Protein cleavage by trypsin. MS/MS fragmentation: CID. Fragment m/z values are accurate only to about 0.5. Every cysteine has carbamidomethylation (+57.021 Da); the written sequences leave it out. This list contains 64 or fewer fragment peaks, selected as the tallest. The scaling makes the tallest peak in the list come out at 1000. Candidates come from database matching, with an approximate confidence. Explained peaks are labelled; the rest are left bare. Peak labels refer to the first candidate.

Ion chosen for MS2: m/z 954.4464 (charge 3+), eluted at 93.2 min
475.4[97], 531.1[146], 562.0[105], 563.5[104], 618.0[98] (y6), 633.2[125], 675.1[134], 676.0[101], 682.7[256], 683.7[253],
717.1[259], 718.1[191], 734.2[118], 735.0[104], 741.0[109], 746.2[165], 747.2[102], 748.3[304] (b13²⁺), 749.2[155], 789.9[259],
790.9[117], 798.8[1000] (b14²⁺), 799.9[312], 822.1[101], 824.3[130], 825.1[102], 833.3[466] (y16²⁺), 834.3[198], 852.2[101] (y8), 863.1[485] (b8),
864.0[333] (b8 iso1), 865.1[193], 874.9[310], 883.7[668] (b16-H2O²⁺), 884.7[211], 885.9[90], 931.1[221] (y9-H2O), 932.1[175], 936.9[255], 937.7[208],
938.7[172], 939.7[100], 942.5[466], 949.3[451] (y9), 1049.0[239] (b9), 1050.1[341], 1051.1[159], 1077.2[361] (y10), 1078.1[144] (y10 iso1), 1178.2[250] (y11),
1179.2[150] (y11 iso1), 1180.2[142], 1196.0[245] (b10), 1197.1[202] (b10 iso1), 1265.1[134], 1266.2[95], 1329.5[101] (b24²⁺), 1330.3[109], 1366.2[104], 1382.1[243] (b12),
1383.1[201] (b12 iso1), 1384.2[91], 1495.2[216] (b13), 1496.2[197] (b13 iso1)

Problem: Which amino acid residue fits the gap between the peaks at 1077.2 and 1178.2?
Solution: The gap comes to 101.0. The residue that fits is threonine (T), residue mass 101.0.

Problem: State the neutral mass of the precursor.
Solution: Taking the proton mass 1.00728 off the m/z and then multiplying by 3 gives 2860.317 Da.

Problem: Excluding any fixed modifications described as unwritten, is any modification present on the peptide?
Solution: Yes, namely oxidation on M1.

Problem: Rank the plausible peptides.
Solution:
- M(ox)ADDDGLEWFSVITSTQPSFTELAGK - high

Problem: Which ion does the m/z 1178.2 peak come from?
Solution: The peak at m/z 1178.2 is assigned to y11, which represents the last 11 residues (TQPSFTELAGK), charge 1+.